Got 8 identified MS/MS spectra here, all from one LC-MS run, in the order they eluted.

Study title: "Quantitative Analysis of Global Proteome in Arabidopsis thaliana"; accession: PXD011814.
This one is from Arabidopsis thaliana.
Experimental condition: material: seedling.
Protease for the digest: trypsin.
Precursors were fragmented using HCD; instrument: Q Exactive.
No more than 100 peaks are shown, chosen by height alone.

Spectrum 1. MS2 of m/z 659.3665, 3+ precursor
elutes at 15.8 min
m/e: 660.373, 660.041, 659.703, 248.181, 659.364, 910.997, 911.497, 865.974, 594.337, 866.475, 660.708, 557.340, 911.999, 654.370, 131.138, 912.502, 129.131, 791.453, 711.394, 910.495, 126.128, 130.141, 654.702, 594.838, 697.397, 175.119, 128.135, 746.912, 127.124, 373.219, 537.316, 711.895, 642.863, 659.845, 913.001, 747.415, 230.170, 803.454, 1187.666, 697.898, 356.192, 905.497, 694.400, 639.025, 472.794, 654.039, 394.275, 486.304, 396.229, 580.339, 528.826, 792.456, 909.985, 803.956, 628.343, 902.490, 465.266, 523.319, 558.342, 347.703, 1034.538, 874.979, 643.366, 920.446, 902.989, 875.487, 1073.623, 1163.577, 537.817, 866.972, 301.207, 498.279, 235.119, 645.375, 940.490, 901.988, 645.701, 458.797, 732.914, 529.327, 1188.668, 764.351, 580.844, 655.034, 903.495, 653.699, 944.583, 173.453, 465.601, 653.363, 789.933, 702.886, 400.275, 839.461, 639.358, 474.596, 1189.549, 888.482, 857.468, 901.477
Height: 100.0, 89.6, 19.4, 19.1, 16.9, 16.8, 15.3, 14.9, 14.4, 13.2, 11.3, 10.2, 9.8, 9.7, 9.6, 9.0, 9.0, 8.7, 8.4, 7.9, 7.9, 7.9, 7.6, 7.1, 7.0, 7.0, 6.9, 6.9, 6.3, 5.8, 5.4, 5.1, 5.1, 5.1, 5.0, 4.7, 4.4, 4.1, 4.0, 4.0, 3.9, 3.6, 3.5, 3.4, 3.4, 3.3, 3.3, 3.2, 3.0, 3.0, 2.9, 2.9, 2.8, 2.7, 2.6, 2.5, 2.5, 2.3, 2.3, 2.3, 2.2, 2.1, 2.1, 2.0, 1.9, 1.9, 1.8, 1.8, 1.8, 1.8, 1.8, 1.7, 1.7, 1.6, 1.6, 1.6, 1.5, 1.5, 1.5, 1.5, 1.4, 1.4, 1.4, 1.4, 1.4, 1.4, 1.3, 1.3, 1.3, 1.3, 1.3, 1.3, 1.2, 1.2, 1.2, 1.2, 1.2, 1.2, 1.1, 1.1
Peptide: [TMT6plex]-K[TMT6plex]ISPGDGVTTSGAGDR
Estimated confidence: good, 90%
Peak identities: 126.128 reporter, 127.124 reporter, 128.135 reporter, 129.131 reporter, 130.141 reporter, 131.138 reporter, 175.119 y1, 230.170 cleaved tag, 394.275 b3(2+), 528.826 b6(2+), 529.327 b6(2+) iso1, 557.340 b7(2+), 653.363 parent-H2O(3+), 653.699 parent-H2O(3+) iso1, 659.364 parent(3+), 659.703 parent(3+) iso1, 764.351 y8, 901.477 b15(2+), 920.446 y10, 1189.549 y13

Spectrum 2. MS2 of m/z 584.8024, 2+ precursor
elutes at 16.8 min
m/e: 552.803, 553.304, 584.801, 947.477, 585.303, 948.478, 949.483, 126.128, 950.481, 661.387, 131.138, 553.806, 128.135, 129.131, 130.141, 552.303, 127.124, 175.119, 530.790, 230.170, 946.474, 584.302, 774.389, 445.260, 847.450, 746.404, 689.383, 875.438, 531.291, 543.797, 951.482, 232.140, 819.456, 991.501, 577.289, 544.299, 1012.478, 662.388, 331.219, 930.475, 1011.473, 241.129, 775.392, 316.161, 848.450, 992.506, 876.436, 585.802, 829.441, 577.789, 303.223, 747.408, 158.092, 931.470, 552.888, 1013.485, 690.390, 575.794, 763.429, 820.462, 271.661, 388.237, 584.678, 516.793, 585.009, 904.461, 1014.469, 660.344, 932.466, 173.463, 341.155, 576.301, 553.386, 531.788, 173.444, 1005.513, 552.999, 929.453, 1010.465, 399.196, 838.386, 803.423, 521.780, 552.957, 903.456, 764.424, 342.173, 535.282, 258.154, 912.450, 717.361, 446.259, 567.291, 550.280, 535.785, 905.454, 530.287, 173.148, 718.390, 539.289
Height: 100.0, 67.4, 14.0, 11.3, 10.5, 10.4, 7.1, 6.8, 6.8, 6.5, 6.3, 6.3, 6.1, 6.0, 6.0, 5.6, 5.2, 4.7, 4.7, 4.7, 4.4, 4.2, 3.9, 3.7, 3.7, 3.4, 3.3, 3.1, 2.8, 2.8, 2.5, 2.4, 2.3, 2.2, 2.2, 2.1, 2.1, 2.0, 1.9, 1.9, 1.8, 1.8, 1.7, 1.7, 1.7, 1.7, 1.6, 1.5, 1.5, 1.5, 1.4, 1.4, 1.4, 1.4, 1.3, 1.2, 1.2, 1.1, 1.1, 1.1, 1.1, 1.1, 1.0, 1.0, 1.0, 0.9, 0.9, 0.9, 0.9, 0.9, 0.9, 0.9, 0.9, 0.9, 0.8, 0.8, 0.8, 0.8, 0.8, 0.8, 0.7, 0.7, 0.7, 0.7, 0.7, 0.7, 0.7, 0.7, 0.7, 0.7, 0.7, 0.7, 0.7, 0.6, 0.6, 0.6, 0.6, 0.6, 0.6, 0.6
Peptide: [TMT6plex]-TGGPFGTM[Oxidation]R
Estimated confidence: good, 90%
Peak identities: 126.128 reporter, 127.124 reporter, 128.135 reporter, 129.131 reporter, 130.141 reporter, 131.138 reporter, 158.092 y1-NH3, 175.119 y1, 230.170 cleaved tag, 258.154 y2-CH4SO, 303.223 a1, 331.219 b1, 388.237 b2, 445.260 b3, 446.259 b3 iso1, 552.803 parent-CH4SO(2+), 575.794 parent-H2O(2+), 576.301 parent-H2O(2+) iso1, 584.801 parent(2+), 585.303 parent(2+) iso1, 585.802 parent(2+) iso2, 660.344 y6-CH4SO, 661.387 a5, 662.388 a5 iso1, 689.383 b5, 690.390 b5 iso1, 746.404 b6, 747.408 b6 iso1, 774.389 y8-CH4SO, 775.392 y8-CH4SO iso1, 819.456 a7, 820.462 a7 iso1, 829.441 b7-H2O, 838.386 y8, 847.450 b7, 848.450 b7 iso1

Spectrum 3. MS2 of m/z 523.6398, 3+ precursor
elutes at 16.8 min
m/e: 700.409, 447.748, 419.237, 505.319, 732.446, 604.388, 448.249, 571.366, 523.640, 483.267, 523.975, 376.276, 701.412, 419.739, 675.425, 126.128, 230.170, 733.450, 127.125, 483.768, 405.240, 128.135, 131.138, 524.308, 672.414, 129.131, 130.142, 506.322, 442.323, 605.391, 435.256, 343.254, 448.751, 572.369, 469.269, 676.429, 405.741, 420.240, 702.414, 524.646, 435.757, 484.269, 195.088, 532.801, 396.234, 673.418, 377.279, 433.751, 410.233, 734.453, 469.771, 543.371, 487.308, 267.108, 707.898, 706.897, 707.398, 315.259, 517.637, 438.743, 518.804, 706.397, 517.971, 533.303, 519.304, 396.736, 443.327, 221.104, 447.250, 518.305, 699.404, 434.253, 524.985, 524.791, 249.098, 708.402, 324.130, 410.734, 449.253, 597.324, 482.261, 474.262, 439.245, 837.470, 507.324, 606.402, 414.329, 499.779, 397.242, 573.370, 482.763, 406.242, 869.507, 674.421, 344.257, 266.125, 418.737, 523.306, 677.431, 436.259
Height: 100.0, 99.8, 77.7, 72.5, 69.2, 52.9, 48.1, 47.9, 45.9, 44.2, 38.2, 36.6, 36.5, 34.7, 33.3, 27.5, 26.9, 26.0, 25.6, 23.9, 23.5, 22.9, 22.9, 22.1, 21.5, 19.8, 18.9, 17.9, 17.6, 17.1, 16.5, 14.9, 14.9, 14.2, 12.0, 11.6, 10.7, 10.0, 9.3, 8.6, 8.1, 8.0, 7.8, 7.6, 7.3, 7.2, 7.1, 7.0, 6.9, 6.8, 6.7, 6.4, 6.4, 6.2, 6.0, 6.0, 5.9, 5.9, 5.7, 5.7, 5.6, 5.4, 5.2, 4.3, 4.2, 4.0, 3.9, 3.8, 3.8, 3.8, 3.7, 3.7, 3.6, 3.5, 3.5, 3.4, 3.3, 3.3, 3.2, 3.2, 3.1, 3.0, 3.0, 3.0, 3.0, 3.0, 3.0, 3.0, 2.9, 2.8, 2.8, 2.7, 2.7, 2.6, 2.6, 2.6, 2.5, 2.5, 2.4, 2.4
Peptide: [TMT6plex]-LVEEHGAVEK[TMT6plex]
Estimated confidence: firm, 99%
Peak identities: 126.128 reporter, 127.125 reporter, 128.135 reporter, 129.131 reporter, 130.142 reporter, 131.138 reporter, 195.088 int. HG, 230.170 cleaved tag, 249.098 int. EH-H2O, 266.125 int. HGA, 267.108 int. EH, 315.259 a1, 324.130 int. EHG, 343.254 b1, 344.257 b1 iso1, 376.276 y1, 377.279 y1 iso1, 410.233 b5-H2O(2+), 410.734 b5-H2O(2+) iso1, 414.329 a2, 419.237 b5(2+), 419.739 b5(2+) iso1, 420.240 b5(2+) iso2, 435.256 y6(2+), 435.757 y6(2+) iso1, 436.259 y6(2+) iso2, 438.743 b6-H2O(2+), 439.245 b6-H2O(2+) iso1, 442.323 b2, 443.327 b2 iso1, 447.748 b6(2+), 448.249 b6(2+) iso1, 448.751 b6(2+) iso2, 449.253 b6(2+) iso3, 474.262 b7-H2O(2+), 483.267 b7(2+), 483.768 b7(2+) iso1, 484.269 b7(2+) iso2, 487.308 y2-H2O, 499.779 y7(2+), 505.319 y2, 506.322 y2 iso1, 507.324 y2 iso2, 517.637 parent-H2O(3+), 517.971 parent-H2O(3+) iso1, 518.305 parent-H2O(3+) iso2, 523.640 parent(3+), 523.975 parent(3+) iso1, 524.308 parent(3+) iso2, 524.646 parent(3+) iso3, 532.801 b8(2+), 533.303 b8(2+) iso1, 543.371 a3, 571.366 b3, 572.369 b3 iso1, 573.370 b3 iso2, 597.324 b9(2+), 604.388 y3, 605.391 y3 iso1, 672.414 a4, 673.418 a4 iso1, 674.421 a4 iso2, 675.425 y4, 676.429 y4 iso1, 677.431 y4 iso2, 700.409 b4, 701.412 b4 iso1, 702.414 b4 iso2, 732.446 y5, 733.450 y5 iso1, 734.453 y5 iso2, 837.470 b5, 869.507 y6

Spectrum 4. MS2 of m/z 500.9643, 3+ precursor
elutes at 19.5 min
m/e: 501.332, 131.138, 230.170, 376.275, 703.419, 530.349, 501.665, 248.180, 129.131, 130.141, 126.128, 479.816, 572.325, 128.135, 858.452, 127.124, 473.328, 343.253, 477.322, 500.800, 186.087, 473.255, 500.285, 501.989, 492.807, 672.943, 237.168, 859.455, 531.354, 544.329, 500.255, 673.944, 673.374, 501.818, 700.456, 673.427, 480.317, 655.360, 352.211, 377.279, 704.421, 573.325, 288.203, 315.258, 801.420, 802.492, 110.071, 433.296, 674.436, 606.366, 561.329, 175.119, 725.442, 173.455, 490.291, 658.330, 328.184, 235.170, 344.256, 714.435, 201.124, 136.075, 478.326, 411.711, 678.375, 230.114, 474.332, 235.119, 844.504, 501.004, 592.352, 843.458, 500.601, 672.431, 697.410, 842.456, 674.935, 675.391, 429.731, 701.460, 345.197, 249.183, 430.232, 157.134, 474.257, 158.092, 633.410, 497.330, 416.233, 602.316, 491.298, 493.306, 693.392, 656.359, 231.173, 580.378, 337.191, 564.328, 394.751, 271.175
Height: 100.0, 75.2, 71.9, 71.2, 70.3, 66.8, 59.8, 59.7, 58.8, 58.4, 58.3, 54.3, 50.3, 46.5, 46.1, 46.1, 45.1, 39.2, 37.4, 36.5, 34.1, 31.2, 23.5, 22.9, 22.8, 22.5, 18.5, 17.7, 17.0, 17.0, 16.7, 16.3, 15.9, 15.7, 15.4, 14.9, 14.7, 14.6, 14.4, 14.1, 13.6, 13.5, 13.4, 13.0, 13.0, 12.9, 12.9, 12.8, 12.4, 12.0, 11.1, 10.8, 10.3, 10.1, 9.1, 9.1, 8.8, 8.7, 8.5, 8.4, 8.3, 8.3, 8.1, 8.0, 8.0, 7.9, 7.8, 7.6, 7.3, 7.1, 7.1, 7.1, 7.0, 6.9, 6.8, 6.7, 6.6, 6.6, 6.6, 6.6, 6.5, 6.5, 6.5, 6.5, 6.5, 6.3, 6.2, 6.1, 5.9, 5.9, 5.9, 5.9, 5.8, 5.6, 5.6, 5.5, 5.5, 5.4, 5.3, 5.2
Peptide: [TMT6plex]-DAGVTQGLGPK[TMT6plex]
Estimated confidence: firm, 99%
Peak identities: 126.128 reporter, 127.124 reporter, 128.135 reporter, 129.131 reporter, 130.141 reporter, 131.138 reporter, 230.170 cleaved tag, 231.173 cleaved tag iso1, 237.168 y2(2+), 345.197 b1, 376.275 y1, 377.279 y1 iso1, 416.233 b2, 473.255 b3, 473.328 y2, 474.257 b3 iso1, 474.332 y2 iso1, 530.349 y3, 531.354 y3 iso1, 544.329 a4, 572.325 b4, 573.325 b4 iso1, 655.360 b5-H2O, 656.359 b5-H2O iso1, 673.374 b5, 700.456 y5, 701.460 y5 iso1, 858.452 b7, 859.455 b7 iso1

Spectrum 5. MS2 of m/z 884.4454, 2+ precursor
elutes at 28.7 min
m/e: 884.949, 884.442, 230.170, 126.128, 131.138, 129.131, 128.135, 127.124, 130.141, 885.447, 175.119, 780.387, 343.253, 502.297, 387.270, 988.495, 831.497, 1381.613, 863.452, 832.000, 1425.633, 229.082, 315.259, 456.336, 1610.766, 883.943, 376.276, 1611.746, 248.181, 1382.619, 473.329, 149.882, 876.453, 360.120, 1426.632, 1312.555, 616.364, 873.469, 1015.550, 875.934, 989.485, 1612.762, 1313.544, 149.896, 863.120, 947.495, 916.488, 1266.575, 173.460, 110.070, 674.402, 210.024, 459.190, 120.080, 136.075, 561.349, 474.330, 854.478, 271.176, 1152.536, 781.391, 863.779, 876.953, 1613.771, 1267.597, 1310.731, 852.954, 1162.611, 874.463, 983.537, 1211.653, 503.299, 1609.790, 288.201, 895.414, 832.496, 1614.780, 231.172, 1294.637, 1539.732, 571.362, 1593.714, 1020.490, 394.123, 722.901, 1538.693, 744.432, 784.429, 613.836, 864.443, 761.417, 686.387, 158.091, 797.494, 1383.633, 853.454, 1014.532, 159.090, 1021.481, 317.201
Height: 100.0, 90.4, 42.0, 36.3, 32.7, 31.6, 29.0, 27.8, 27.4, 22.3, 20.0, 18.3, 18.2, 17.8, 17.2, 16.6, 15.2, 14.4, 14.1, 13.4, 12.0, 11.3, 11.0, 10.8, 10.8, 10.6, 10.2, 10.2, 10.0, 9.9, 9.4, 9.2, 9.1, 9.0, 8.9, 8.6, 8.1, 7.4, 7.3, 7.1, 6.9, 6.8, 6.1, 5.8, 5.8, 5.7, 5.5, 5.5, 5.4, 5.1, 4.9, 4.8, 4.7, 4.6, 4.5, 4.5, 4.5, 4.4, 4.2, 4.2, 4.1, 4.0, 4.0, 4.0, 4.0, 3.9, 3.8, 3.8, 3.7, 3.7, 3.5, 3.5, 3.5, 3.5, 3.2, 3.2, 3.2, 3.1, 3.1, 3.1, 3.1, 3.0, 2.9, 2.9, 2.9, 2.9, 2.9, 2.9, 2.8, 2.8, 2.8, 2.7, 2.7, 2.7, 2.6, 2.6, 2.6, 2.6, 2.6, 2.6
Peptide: [TMT6plex]-LLC[Carbamidomethyl]QEDYDDVLR
Estimated confidence: firm, 99%
Peak identities: 126.128 reporter, 127.124 reporter, 128.135 reporter, 129.131 reporter, 130.141 reporter, 131.138 reporter, 136.075 imm(Y), 158.091 y1-NH3, 175.119 y1, 230.170 cleaved tag, 231.172 cleaved tag iso1, 271.176 y2-NH3, 288.201 y2, 315.259 a1, 343.253 b1, 387.270 y3, 394.123 int. DYD, 456.336 b2, 502.297 y4, 503.299 y4 iso1, 616.364 b3, 744.432 b4, 780.387 y6, 781.391 y6 iso1, 873.469 b5, 875.934 parent-NH3(2+), 884.442 parent(2+), 884.949 parent(2+) iso1, 885.447 parent(2+) iso2, 895.414 y7, 988.495 b6, 1266.575 b8, 1312.555 y10, 1381.613 b9, 1382.619 b9 iso1, 1383.633 b9 iso2, 1425.633 y11, 1426.632 y11 iso1

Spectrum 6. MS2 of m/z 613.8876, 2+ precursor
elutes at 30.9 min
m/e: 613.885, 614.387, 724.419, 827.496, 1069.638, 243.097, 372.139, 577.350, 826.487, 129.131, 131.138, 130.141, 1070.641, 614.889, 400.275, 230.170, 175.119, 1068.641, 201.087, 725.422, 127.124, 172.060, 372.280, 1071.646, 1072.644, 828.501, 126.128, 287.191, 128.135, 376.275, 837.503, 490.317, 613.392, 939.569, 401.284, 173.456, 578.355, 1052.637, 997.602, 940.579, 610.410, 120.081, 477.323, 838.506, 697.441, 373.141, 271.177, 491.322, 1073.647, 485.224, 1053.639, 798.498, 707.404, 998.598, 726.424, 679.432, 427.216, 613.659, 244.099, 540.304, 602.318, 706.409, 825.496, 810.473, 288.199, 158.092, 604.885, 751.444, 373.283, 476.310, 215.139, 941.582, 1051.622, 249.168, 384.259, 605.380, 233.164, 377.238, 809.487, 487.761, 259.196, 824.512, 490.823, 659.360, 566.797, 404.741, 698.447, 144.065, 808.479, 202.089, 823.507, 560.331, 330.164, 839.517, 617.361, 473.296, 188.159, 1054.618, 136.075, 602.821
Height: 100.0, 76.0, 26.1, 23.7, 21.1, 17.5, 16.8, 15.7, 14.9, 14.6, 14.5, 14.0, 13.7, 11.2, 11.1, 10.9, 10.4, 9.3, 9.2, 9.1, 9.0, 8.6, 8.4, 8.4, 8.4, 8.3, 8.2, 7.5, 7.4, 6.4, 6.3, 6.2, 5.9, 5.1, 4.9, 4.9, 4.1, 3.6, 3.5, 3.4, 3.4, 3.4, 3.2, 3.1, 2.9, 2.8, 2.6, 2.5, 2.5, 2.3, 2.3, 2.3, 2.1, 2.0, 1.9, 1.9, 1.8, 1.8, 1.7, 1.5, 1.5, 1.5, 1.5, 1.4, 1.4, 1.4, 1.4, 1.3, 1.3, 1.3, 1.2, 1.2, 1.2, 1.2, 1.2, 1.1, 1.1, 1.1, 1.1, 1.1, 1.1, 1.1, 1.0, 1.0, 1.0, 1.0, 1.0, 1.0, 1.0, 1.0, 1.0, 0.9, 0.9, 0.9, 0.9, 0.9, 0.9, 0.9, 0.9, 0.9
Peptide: [TMT6plex]-GIPLSEILR
Estimated confidence: firm, 99%
Peak identities: 126.128 reporter, 127.124 reporter, 128.135 reporter, 129.131 reporter, 130.141 reporter, 131.138 reporter, 158.092 y1-NH3, 175.119 y1, 230.170 cleaved tag, 259.196 a1, 271.177 y2-NH3, 287.191 b1, 288.199 y2, 330.164 int. LSE, 372.280 a2, 373.283 a2 iso1, 384.259 y3-NH3, 400.275 b2, 401.284 y3, 427.216 int. PLSE, 540.304 int. PLSEI, 604.885 parent-H2O(2+), 610.410 b4, 613.885 parent(2+), 614.387 parent(2+) iso1, 614.889 parent(2+) iso2, 617.361 y5, 679.432 b5-H2O, 697.441 b5, 698.447 b5 iso1, 808.479 b6-H2O, 809.487 y7-H2O, 810.473 y7-NH3, 826.487 b6, 827.496 y7, 828.501 y7 iso1, 939.569 b7, 940.579 b7 iso1, 941.582 b7 iso2

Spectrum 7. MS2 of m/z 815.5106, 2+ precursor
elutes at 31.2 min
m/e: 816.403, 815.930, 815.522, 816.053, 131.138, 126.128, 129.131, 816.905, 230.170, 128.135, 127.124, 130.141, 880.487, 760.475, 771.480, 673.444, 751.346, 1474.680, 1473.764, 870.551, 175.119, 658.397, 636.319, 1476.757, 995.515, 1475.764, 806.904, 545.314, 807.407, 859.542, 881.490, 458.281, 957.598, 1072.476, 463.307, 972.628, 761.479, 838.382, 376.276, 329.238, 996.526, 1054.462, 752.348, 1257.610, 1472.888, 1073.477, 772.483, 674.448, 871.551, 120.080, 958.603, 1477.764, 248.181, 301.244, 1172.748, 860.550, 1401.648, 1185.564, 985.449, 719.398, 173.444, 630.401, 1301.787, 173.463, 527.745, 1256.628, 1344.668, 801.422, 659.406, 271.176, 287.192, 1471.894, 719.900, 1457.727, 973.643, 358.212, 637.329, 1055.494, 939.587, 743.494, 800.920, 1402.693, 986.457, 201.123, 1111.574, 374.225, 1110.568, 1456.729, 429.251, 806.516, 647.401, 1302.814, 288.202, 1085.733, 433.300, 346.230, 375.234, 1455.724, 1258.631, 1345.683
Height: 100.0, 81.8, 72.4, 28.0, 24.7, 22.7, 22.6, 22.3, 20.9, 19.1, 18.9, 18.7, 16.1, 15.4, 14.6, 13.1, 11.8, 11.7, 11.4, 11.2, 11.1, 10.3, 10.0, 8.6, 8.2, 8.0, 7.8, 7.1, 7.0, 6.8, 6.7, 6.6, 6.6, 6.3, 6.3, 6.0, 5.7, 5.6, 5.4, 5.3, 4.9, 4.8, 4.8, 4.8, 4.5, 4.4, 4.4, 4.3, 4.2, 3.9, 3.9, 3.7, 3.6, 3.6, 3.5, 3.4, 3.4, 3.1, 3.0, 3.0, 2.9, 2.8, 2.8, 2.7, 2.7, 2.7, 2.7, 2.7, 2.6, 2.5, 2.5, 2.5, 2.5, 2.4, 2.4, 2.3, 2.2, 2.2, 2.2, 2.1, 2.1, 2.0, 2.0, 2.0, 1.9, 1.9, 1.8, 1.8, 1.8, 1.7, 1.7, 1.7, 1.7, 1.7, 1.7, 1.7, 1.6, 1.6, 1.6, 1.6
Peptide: [TMT6plex]-VESLLVSPISK[TMT6plex]
Estimated confidence: firm, 99%
Peak identities: 126.128 reporter, 127.124 reporter, 128.135 reporter, 129.131 reporter, 130.141 reporter, 131.138 reporter, 230.170 cleaved tag, 301.244 a1, 329.238 b1, 376.276 y1, 458.281 b2, 463.307 y2, 545.314 b3, 630.401 a4, 658.397 b4, 659.406 b4 iso1, 673.444 y4, 674.448 y4 iso1, 760.475 y5, 761.479 y5 iso1, 771.480 b5, 772.483 b5 iso1, 806.516 parent-H2O(2+), 859.542 y6, 860.550 y6 iso1, 870.551 b6, 871.551 b6 iso1, 972.628 y7, 1172.748 y9, 1301.787 y10

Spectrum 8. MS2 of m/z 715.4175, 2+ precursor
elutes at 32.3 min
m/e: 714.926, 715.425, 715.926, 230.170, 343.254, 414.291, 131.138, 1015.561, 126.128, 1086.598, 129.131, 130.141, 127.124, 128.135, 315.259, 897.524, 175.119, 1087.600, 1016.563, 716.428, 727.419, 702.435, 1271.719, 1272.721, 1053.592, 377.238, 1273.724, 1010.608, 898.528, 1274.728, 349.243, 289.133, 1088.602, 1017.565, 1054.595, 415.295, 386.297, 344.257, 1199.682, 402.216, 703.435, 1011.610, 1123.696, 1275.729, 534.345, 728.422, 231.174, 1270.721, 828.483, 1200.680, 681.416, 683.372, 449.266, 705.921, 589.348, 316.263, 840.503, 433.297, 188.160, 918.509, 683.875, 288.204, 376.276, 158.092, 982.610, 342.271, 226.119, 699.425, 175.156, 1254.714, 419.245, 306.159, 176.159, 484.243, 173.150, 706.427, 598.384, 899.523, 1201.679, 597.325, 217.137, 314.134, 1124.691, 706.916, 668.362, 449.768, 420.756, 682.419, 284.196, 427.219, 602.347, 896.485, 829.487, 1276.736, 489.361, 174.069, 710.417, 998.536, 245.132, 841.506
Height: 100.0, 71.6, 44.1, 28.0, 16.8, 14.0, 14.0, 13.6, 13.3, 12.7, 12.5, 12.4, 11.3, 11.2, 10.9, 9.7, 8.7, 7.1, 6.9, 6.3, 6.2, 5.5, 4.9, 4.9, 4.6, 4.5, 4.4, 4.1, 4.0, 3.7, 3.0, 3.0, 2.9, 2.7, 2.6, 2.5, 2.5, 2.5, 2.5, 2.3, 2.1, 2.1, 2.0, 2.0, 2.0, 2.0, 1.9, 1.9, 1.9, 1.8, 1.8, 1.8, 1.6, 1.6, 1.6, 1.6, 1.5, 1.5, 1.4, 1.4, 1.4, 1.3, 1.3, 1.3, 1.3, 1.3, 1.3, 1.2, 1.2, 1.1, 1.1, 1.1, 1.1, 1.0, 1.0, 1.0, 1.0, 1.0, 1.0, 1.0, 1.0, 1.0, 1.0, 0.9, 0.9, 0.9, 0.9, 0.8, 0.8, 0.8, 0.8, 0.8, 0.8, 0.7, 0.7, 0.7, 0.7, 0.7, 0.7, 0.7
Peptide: [TMT6plex]-FPQFFTGK[TMT6plex]
Estimated confidence: good, 90%
Peak identities: 126.128 reporter, 127.124 reporter, 128.135 reporter, 129.131 reporter, 130.141 reporter, 131.138 reporter, 230.170 cleaved tag, 231.174 cleaved tag iso1, 349.243 a1, 376.276 y1, 377.238 b1, 433.297 y2, 534.345 y3, 602.347 b3, 681.416 y4, 682.419 y4 iso1, 828.483 y5, 829.487 y5 iso1, 896.485 b5, 1053.592 y7, 1054.595 y7 iso1
Further peaks fit a co-eluting peptide: [TMT6plex]-IAPSELGILMR/2 at m/z 714.93, with 175.119 y1, 306.159 y2, 414.291 b2, 419.245 y3, 589.348 y5, 702.435 y6, 727.419 b5, 840.503 b6, 897.524 b7, 918.509 y8, 1010.608 b8, 1015.561 y9, 1086.598 y10, 1123.696 b9